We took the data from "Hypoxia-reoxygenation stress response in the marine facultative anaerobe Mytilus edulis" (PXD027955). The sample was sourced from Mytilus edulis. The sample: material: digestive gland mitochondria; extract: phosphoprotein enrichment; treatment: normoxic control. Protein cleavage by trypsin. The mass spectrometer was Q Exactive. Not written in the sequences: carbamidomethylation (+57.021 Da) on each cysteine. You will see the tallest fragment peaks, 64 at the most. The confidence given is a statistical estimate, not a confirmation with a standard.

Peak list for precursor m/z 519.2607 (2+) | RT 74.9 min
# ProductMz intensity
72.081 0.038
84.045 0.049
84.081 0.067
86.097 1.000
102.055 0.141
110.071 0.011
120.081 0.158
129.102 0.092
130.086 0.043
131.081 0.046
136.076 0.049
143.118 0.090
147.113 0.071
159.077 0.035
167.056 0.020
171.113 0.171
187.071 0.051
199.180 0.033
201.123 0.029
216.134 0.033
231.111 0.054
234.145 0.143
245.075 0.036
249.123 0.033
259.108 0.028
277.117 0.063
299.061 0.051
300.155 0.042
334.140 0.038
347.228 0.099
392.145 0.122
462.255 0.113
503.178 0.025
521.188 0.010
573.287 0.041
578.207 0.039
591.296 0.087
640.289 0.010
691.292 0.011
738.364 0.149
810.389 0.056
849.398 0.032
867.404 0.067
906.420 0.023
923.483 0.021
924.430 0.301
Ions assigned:
147.11 y1 +K
234.15 y2 +S
347.23 y3 +L
462.26 y4 +D
591.30 y5 +E
738.36 y6 +F
867.40 y7 +E
924.43 y8 +G
171.11 b2 +LG
300.16 b3 +E
691.29 b6 +FED
129.10 y1-H2O
130.09 y1-NH3
216.13 y2-H2O
573.29 y5-H2O
849.40 y7-H2O
906.42 y8-H2O
143.12 a2
159.08 int GE-CO
187.07 int GE
201.12 int LS
245.08 int ED
249.12 int EF-CO
259.11 int EF-H2O
277.12 int EF
334.14 int GEF
392.15 int FED
521.19 int EFED
84.05 imm. E-H2O
84.08 imm. K-NH3
86.10 imm. L/I
102.06 imm. E
120.08 imm. F
Shortlist:
1. LGEFEDLSK - 0.99
Modified residues: none
Molecular formula: C46H72N10O17
Theoretical neutral mass: 1036.5077 Da
Backbone bonds with an ion: 8 of 8
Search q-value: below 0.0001
Observed mass: 1036.507 Da
Order not fixed by the main ion series: none